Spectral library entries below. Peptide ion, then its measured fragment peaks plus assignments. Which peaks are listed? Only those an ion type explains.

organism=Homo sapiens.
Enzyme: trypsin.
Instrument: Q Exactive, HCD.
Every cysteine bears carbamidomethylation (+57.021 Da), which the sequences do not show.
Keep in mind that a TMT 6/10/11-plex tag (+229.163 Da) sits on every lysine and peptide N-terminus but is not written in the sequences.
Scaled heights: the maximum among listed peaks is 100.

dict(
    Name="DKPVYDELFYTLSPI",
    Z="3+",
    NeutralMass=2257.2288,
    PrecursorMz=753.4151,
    masses=[120.08, 136.08, 157.10, 185.09, 201.12, 229.15, 230.17, 247.11, 265.12, 316.19, 345.20, 351.73, 449.79, 531.32, 588.84, 653.36, 700.90, 702.46, 709.90, 783.43, 864.97, 906.48, 1176.67, 1305.71, 1418.79],
    heights=[17.3, 14.7, 5.2, 6.1, 2.5, 66.9, 14.8, 3.1, 2.0, 5.4, 8.9, 3.2, 7.8, 5.4, 59.0, 100.0, 2.6, 4.9, 74.1, 30.4, 3.4, 6.9, 7.6, 8.4, 5.9],
    annotation=["F immonium", "Y immonium", "int. SP-CO", "int. SP", "int. LS", "y2", "tag ion", "int. YT-H2O", "int. YT", "y3", "b1", "b2++", "b4++", "b5++", "b6++", "b7++", "b8-H2O++", "b2", "b8++", "b9++", "b10++", "b11-H2O++", "b6", "b7", "b8"]
)
Conf.: 99%

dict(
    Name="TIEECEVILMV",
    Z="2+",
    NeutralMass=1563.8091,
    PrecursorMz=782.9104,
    masses=[133.04, 201.12, 211.11, 229.12, 230.17, 243.13, 249.13, 290.08, 331.22, 444.30, 573.34, 674.40, 702.39, 862.42, 963.47, 991.46, 1062.53, 1090.53, 1175.62, 1203.61],
    heights=[4.0, 2.8, 1.6, 2.7, 29.7, 1.8, 11.2, 7.9, 3.1, 9.9, 17.7, 2.3, 32.5, 17.5, 15.1, 100.0, 10.7, 52.3, 3.1, 7.9],
    annotation=["C(cam) immonium", "int. EV-CO", "int. EV-H2O", "int. EV", "tag ion", "int. IE", "y2", "int. EC", "b1", "b2", "b3", "a4", "b4", "b5", "a6", "b6", "a7", "b7", "a8", "b8"]
)
Conf.: 99%

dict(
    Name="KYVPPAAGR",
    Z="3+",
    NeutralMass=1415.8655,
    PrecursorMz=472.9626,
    masses=[136.08, 158.09, 175.12, 215.11, 230.17, 236.14, 240.13, 266.15, 284.66, 294.22, 337.19, 375.75, 425.28, 454.24, 471.27, 551.29, 557.86, 568.32, 587.43, 593.37, 667.39, 722.50, 750.49, 830.45, 849.56],
    heights=[44.3, 20.1, 42.4, 6.1, 100.0, 7.4, 6.7, 9.6, 9.6, 32.5, 7.8, 73.8, 66.4, 6.2, 33.8, 16.3, 3.8, 84.7, 14.1, 6.6, 7.0, 7.7, 12.4, 17.4, 6.2],
    annotation=["Y immonium", "y1-NH3", "y1", "y2-NH3", "tag ion", "y5++", "int. PAA", "int. PPA", "y6++", "b1++", "int. PPAA", "b2++", "b3++", "y5-NH3", "y5", "y6-NH3", "b6++", "y6", "b1", "b7++", "y7", "a2", "b2", "y8", "b3"]
)
Conf.: 99%

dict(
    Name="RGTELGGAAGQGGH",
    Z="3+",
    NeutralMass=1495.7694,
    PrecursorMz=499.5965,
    masses=[156.08, 158.09, 186.09, 195.09, 213.10, 230.17, 243.11, 270.12, 337.19, 381.15, 393.74, 422.25, 438.17, 442.25, 450.76, 455.20, 486.28, 521.79, 527.31, 550.30, 614.34, 634.34, 642.85, 645.39, 656.36, 673.38, 883.48, 900.51, 943.55, 954.51, 971.54, 1099.61],
    heights=[100.0, 3.2, 9.3, 4.4, 20.5, 18.8, 2.9, 21.7, 26.8, 4.9, 4.6, 13.0, 3.8, 3.1, 33.3, 11.2, 48.9, 28.9, 8.9, 20.6, 10.9, 3.8, 14.3, 2.8, 20.2, 4.1, 3.9, 4.2, 14.8, 3.0, 11.9, 8.9],
    annotation=["y1", "int. GQ-CO", "int. GQ", "y2-H2O", "y2", "tag ion", "int. GQG", "y3", "b4++", "y4-NH3", "b5++", "b6++", "y5-NH3", "b7-NH3++", "b7++", "y5", "b8++", "b9++", "b3-NH3", "b10++", "b11++", "b12-NH3++", "b12++", "a4", "b4-NH3", "b4", "b7-NH3", "b7", "a8", "b8-NH3", "b8", "b10"]
)
Conf.: 99%

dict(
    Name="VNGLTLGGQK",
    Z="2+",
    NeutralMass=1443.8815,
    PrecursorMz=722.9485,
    masses=[230.17, 301.24, 329.24, 376.28, 443.28, 500.30, 504.33, 544.33, 561.36, 585.39, 613.39, 618.38, 696.43, 714.44, 731.46, 799.53, 827.52, 832.51, 884.55, 941.56, 945.60, 1002.61, 1069.62, 1116.65],
    heights=[100.0, 31.2, 18.9, 23.3, 14.5, 17.0, 3.9, 3.3, 10.1, 13.0, 13.6, 24.8, 6.0, 33.5, 14.2, 2.9, 9.1, 20.9, 5.9, 2.9, 2.1, 7.4, 7.2, 19.8],
    annotation=["tag ion", "a1", "b1", "y1", "b2", "b3", "y2", "y3-NH3", "y3", "a4", "b4", "y4", "b5-H2O", "b5", "y5", "a6", "b6", "y6", "b7", "b8", "y7", "y8", "b9", "y9"]
)
Conf.: 99%